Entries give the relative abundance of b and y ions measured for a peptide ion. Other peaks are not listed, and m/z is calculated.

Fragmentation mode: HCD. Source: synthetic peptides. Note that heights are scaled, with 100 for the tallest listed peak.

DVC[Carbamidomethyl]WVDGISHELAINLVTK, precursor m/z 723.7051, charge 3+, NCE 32
147.113  22.5 y(1);
215.103  48.6 b(2);
248.160  55.9 y(2);
375.133  56.7 b(3);
561.213  9.6 b(4);
569.335  14.5 y(10)(2+);
574.356  16.7 y(5);
612.851  32.9 y(11)(2+);
687.440  15.5 y(6);
697.904  55.3 y(13)(2+);
755.417  40.9 y(14)(2+);
758.477  25.5 y(7);
804.951  100.0 y(15)(2+);
871.561  19.8 y(8);
897.991  61.9 y(16)(2+);
978.006  43.0 y(17)(2+);
1000.604  25.9 y(9);
1137.663  15.2 y(10);
1224.695  21.7 y(11)

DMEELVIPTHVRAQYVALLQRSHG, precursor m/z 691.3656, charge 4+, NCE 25
213.098  1.9 y(2);
247.075  22.4 b(2);
376.117  20.1 b(3);
441.251  1.8 y(8)(2+);
500.279  1.9 y(13)(3+);
505.160  24.3 b(4);
612.671  3.3 y(16)(3+);
618.244  19.8 b(5);
645.022  84.9 y(17)(3+);
682.717  89.9 y(18)(3+);
697.374  4.3 y(6);
715.740  100.0 y(19)(3+);
717.312  14.7 b(6);
753.434  53.4 y(20)(3+);
796.448  46.1 y(21)(3+);
830.396  4.9 b(7);
839.463  47.4 y(22)(3+);
967.029  19.7 y(17)(2+);
1023.571  2.3 y(18)(2+)

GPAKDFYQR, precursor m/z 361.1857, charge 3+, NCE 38
155.081  17.2 b(2);
175.119  100.0 y(1);
226.119  13.1 b(3);
303.178  42.8 y(2);
466.241  16.0 y(3);
613.309  38.5 y(4);
728.336  59.0 y(5)

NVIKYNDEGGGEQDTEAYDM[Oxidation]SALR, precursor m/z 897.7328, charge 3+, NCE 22
175.119  14.8 y(1);
214.119  38.0 b(2);
288.203  10.0 y(2);
327.203  28.8 b(3);
359.240  7.1 y(3);
436.203  10.1 y(7)(2+);
446.272  15.4 y(4);
471.721  9.4 y(8)(2+);
536.242  7.5 y(9)(2+);
574.273  8.0 b(11)(2+);
586.766  9.1 y(10)(2+);
593.308  15.1 y(5);
618.361  8.8 b(5);
638.794  9.6 b(12)(2+);
702.823  17.9 b(13)(2+);
708.334  63.8 y(6);
732.404  10.6 b(6);
760.337  21.6 b(14)(2+);
810.860  26.3 b(15)(2+);
829.852  10.8 y(15)(2+);
858.362  15.5 y(16)(2+);
871.398  99.6 y(7);
875.382  33.7 b(16)(2+);
910.900  27.6 b(17)(2+);
942.435  100.0 y(8);
976.473  14.1 b(8);
980.397  7.3 y(18)(2+);
992.432  7.1 b(18)(2+);
1033.495  9.9 b(9);
1071.478  33.8 y(9);
1090.516  9.2 b(10);
1172.525  28.4 y(10);
1182.998  11.0 y(21)(2+);
1239.540  16.9 y(22)(2+);
1276.580  24.6 b(12);
1287.552  33.5 y(11);
1404.639  10.1 b(13);
1415.611  12.9 y(12);
1519.666  7.2 b(14)

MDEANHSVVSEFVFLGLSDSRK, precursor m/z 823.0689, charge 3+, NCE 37
147.113  20.0 y(1);
247.075  9.1 b(2);
390.246  75.3 y(3);
592.305  18.8 y(5);
705.389  12.4 y(6);
762.410  100.0 y(7);
785.288  27.7 b(7);
875.495  42.0 y(8);
884.357  24.2 b(8);
983.425  36.7 b(9);
1022.563  55.6 y(9);
1121.631  17.4 y(10);
1199.500  44.8 b(11);
1346.568  33.1 b(12);
1445.637  13.3 b(13)

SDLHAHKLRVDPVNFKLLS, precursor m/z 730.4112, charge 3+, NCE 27
110.071  7.0 immonium H;
219.134  13.6 y(2);
453.209  6.4 b(4);
636.844  100.0 b(11)(2+);
734.905  9.8 b(13)(2+);
764.964  5.8 y(13)(2+);
791.926  27.0 b(14)(2+);
833.494  6.7 y(14)(2+);
865.460  39.5 b(15)(2+);
869.012  13.4 y(15)(2+);
917.545  22.3 y(8);
929.508  31.6 b(16)(2+);
986.050  9.4 b(17)(2+)

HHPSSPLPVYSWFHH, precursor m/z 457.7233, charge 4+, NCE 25
156.077  28.5 y(1);
220.606  1.1 y(3)(2+);
230.109  11.4 b(4)(2+);
273.625  6.8 b(5)(2+);
275.125  65.5 b(2);
293.136  16.6 y(2);
313.645  22.0 y(4)(2+);
322.151  42.5 b(6)(2+);
357.161  20.7 y(5)(2+);
358.171  15.6 y(8)(3+);
378.693  81.3 b(7)(2+);
427.219  100.0 b(8)(2+);
428.217  13.7 y(10)(3+);
438.693  16.7 y(6)(2+);
440.204  33.0 y(3);
459.210  4.8 b(4);
476.754  30.6 b(9)(2+);
486.238  2.1 y(12)(3+);
536.754  71.9 y(8)(2+);
546.242  43.6 b(5);
593.296  5.9 y(9)(2+);
601.801  1.9 b(11)(2+);
626.283  30.2 y(4);
641.822  4.4 y(10)(2+);
713.315  68.3 y(5);
756.379  77.4 b(7);
876.379  74.4 y(6);
952.500  9.2 b(9);
975.447  11.0 y(7);
1072.500  9.1 y(8)

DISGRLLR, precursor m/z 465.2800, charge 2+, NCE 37
175.119  53.6 y(1);
229.118  15.3 b(2);
279.198  1.8 y(4)(2+);
288.203  5.9 y(2);
307.708  6.7 y(5)(2+);
316.150  1.9 b(3);
351.224  14.2 y(6)(2+);
401.287  11.6 y(3);
407.767  100.0 y(7)(2+);
529.273  12.5 b(5);
642.357  7.9 b(6);
701.442  6.8 y(6);
755.441  7.3 b(7)

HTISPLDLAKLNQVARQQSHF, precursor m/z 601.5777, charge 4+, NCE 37
166.086  100.0 y(1);
239.114  27.3 b(2);
303.145  78.4 y(2);
390.177  6.6 y(3);
439.230  33.2 b(4);
607.805  8.6 y(10)(2+);
646.294  33.2 y(5);
655.694  9.9 y(17)(3+);
664.347  20.8 y(11)(2+);
701.055  7.8 b(19)(3+);
728.394  30.2 y(12)(2+);
763.913  20.0 y(13)(2+);
764.394  42.2 b(7);
873.433  12.0 y(7);
877.968  8.5 y(15)(2+);
1026.553  8.2 y(18)(2+)

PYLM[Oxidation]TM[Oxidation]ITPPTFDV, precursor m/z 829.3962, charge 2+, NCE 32
118.086  2.9 y(1);
233.113  10.5 y(2);
261.123  10.5 b(2);
374.207  4.9 b(3);
380.182  4.0 y(3);
481.229  3.9 y(4);
521.243  9.2 b(4);
578.282  12.1 y(5);
622.291  9.1 b(5);
675.335  100.0 y(6);
769.326  13.9 b(6);
776.383  5.3 y(7);
882.410  10.1 b(7);
983.458  18.7 b(8)

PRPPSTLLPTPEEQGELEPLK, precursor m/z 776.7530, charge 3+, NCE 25
147.113  4.5 y(1);
254.161  8.8 b(2);
260.197  1.2 y(2);
318.677  1.7 b(6)(2+);
357.250  23.6 y(3);
375.219  31.3 b(7)(2+);
431.761  40.9 b(8)(2+);
457.253  1.1 y(8)(2+);
480.287  17.3 b(9)(2+);
486.292  4.9 y(4);
530.811  21.8 b(10)(2+);
535.299  0.5 b(5);
579.338  1.1 b(11)(2+);
599.376  4.5 y(5);
634.822  100.0 y(11)(2+);
636.346  11.1 b(6);
643.859  4.1 b(12)(2+);
685.346  7.5 y(12)(2+);
708.380  4.7 b(13)(2+);
728.419  2.0 y(6);
733.872  54.8 y(13)(2+);
749.430  41.2 b(7);
772.409  7.1 b(14)(2+);
785.440  14.3 y(7);
790.414  6.3 y(14)(2+);
800.920  0.7 b(15)(2+);
862.515  82.5 b(8);
865.441  2.4 b(16)(2+);
897.480  1.1 y(16)(2+);
913.499  7.3 y(8);
921.983  1.7 b(17)(2+);
986.505  4.4 b(18)(2+);
1038.049  2.5 y(19)(2+);
1060.615  20.3 b(10);
1091.573  1.1 b(20)(2+);
1171.584  4.0 y(10);
1268.637  32.9 y(11);
1286.710  0.9 b(12);
1369.685  4.8 y(12);
1415.753  0.7 b(13);
1466.737  19.3 y(13);
1579.821  0.5 y(14)

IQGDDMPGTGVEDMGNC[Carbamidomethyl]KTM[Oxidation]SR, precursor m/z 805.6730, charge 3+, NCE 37
175.119  39.0 y(1);
242.150  100.0 b(2);
262.151  34.6 y(2);
299.171  15.2 b(3);
409.186  17.6 y(3);
510.234  60.6 y(4);
550.736  25.6 y(9)(2+);
608.249  20.8 y(10)(2+);
638.329  13.8 y(5);
672.771  13.5 y(11)(2+);
750.816  14.4 y(13)(2+);
798.360  43.9 y(6);
829.850  19.3 y(15)(2+);
878.377  75.0 y(16)(2+);
912.403  30.7 y(7);
969.424  43.6 y(8);
1100.465  37.5 y(9);
1215.491  34.2 y(10);
1344.534  45.1 y(11)

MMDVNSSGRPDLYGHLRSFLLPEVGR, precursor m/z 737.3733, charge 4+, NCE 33
175.119  4.5 y(1);
232.140  0.7 y(2);
263.088  12.2 b(2);
279.156  2.4 y(5)(2+);
331.209  10.4 y(3);
378.115  24.7 b(3);
477.184  1.1 b(4);
557.304  7.0 y(5);
712.412  0.6 y(12)(2+);
728.068  3.1 y(19)(3+);
740.923  2.4 y(13)(2+);
757.078  8.2 y(20)(3+);
762.334  0.9 b(14)(2+);
786.089  17.7 y(21)(3+);
822.454  3.3 y(14)(2+);
824.103  51.3 y(22)(3+);
857.126  32.1 y(23)(3+);
872.761  0.9 b(23)(3+);
878.996  11.5 y(15)(2+);
895.468  100.0 y(24)(3+);
930.541  0.9 y(8);
939.148  38.5 y(25)(3+);
985.036  7.5 y(17)(2+);
1017.573  2.1 y(9)